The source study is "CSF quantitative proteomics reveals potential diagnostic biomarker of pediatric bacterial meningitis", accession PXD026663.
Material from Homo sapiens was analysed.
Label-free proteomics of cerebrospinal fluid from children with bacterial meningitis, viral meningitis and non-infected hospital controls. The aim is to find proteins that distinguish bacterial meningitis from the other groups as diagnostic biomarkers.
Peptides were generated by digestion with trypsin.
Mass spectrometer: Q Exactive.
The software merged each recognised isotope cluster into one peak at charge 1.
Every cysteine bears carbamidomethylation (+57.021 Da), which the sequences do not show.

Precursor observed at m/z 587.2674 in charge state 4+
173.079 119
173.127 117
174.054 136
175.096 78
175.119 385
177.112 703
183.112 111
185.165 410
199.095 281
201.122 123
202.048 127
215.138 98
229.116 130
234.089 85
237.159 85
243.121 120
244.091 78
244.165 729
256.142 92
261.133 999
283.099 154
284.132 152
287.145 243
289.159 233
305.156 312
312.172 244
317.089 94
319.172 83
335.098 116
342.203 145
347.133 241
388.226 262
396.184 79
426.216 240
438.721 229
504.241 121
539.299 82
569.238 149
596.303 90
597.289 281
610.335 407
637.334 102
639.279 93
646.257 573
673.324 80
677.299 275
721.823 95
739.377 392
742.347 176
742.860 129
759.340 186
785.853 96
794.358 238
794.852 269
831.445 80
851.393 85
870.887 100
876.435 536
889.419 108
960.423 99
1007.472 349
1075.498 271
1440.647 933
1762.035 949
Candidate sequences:
  W[+31.9898]QQGNIFSCSVMHEALHNR: 90%
Modified residues: dioxidation on W1 | Chemical formula: C99H148N32O31S2 | Explained intensity: 39% | Bonds covered: 14 of 18 | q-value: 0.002 | Protein's organism: Homo sapiens | Neutral mass: 2345.040 Da | Residues whose order the peaks leave open: W1-Q2, Q3-N5, S10-V11
Assignments: y1 at 175.119, y2 at 289.159, y3 at 426.216, y4 at 539.299, y5 at 610.335, y6 at 739.377, y7 at 876.435, y7^2 at 438.721, y8 at 1007.472, y8^2 at 504.241, y10^2 at 597.289, y11^2 at 677.299, y12 at 1440.647, y13^2 at 794.358, b2 at 347.133, b5 at 646.257, b6 at 759.340, int. SCS-H2O at 317.089, int. SCS at 335.098